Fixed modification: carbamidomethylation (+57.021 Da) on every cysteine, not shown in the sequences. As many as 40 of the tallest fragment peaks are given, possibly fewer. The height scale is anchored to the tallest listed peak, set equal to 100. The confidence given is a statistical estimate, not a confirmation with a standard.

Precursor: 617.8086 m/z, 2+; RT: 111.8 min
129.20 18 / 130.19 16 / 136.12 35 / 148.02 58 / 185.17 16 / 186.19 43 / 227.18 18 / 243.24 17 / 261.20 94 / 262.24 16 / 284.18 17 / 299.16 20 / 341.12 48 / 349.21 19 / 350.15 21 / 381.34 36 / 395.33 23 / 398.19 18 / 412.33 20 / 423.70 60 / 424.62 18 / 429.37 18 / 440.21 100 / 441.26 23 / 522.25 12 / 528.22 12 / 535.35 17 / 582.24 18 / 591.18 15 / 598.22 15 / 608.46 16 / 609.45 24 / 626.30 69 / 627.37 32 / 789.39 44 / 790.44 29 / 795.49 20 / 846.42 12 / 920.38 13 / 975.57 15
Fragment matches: {"440.21": "b4", "261.20": "y2", "626.30": "b5", "148.02": "y1", "341.12": "b3", "789.39": "b6", "136.12": "imm Y", "627.37": "b5 iso1", "441.26": "b4 iso1", "795.49": "y6", "412.33": "a4", "284.18": "b2", "846.42": "b7"}
Candidate sequences:
1) [Acetyl]-IQGVWYGQLE (confidence 45%)
2) [Acetyl]-IQGVWYGQIE (confidence 45%)
The I/L forms fit the peaks equally well.

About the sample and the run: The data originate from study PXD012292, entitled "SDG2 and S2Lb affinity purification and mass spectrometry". The origin of the sample is Arabidopsis thaliana. Conditions of this sample: material: seedlings; time: 10 days old. Enzyme used for proteolysis: trypsin. Measurements were performed with Orbitrap Fusion as the instrument. Fragment tolerance: 0.5 m/z.